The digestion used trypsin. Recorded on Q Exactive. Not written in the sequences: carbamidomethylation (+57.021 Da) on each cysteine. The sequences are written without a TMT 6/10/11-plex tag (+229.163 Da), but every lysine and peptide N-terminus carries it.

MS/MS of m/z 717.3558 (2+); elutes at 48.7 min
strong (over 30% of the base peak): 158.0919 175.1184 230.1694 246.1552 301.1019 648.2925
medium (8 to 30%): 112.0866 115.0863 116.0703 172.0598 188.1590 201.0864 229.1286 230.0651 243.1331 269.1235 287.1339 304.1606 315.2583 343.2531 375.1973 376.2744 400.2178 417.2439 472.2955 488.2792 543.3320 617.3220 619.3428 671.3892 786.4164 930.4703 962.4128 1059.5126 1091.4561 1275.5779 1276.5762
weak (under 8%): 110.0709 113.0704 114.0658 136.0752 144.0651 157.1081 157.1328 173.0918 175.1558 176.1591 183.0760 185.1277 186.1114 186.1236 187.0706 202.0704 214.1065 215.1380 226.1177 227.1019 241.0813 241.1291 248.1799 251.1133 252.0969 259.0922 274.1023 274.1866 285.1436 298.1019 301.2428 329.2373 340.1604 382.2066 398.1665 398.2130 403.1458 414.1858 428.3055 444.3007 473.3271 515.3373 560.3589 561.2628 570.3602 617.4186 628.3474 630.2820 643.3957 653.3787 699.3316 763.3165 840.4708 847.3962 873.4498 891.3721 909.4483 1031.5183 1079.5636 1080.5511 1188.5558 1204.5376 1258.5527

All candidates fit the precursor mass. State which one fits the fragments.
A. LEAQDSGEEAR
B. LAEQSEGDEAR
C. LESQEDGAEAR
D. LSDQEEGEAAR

Option A. The matched b and y ions number 18 for A, 11 for B, 9 for C and 5 for D.

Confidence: firm
Assignments: 175.1184 is y1, 246.1552 is y2, 375.1973 is y3, 561.2628 is y5, 648.2925 is y6, 763.3165 is y7, 891.3721 is y8, 962.4128 is y9, 1091.4561 is y10, 343.2531 is b1, 472.2955 is b2, 543.3320 is b3, 671.3892 is b4, 786.4164 is b5, 873.4498 is b6, 930.4703 is b7, 1059.5126 is b8, 1188.5558 is b9, 157.1081 is y1-H2O, 158.0919 is y1-NH3, 229.1286 is y2-NH3, 630.2820 is y6-H2O, 653.3787 is b4-H2O, 315.2583 is a1, 444.3007 is a2, 515.3373 is a3, 643.3957 is a4, 1031.5183 is a8, 274.1023 is int(SGE), 403.1458 is int(SGEE), 112.0866 is R-NH3 immonium, 230.1694 is cleaved tag